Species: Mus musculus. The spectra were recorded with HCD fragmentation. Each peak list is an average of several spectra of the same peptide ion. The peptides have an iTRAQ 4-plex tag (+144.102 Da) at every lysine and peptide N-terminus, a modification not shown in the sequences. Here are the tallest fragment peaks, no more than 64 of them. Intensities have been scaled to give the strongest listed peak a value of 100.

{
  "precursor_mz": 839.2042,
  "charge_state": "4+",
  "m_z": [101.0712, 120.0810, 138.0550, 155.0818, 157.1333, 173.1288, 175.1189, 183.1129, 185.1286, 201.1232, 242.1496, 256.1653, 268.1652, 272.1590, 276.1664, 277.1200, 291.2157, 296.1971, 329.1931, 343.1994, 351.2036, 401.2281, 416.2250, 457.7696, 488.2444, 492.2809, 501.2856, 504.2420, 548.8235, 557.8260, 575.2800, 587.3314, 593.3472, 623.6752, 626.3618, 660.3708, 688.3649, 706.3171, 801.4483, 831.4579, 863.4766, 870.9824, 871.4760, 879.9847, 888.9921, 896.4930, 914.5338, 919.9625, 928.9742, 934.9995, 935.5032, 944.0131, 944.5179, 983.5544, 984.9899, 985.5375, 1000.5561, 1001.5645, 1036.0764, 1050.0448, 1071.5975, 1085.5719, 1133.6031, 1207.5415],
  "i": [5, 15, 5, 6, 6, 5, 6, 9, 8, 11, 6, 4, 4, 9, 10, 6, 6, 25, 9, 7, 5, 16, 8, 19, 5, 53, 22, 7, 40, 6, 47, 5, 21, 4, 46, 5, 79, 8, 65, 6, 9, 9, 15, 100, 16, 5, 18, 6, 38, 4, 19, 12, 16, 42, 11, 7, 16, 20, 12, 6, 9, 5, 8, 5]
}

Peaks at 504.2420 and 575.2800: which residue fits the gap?
Measured gap 71.0380 versus residue mass 71.0371: a match to alanine (A).

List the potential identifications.
TEEAILISLAALQPGLTQVGSRPAS[Phospho]PLSGPR
How sure: fairly confident

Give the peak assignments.
y18-H3PO4^2: 879.9847
b5: 688.3649
b6: 801.4483
b4: 575.2800
y6: 626.3618
b8-H2O: 983.5544
y18^2: 928.9742
b8: 1001.5645
b7: 914.5338
y19-H3PO4^2+i: 944.5179
y20-H3PO4^2: 1000.5561
y19-H3PO4^2: 944.0131
y21-H3PO4^2: 1036.0764
int. IS: 201.1232
y22-H3PO4^2: 1071.5975
y9-H3PO4: 863.4766
y3: 329.1931
int. IS-H2O: 183.1129
int. SLA: 272.1590
y4: 416.2250
int. AI: 185.1286
b3: 504.2420
int. LTQ: 343.1994
int. PG: 155.0818
int. AI-CO: 157.1333
int. LQ: 242.1496
y1: 175.1189
y18-H2O^2: 919.9625
y17-H3PO4^2: 831.4579
imm(Q): 101.0712
int. IS-CO: 173.1288
a5: 660.3708
int. LAA: 256.1653
int. PGL: 268.1652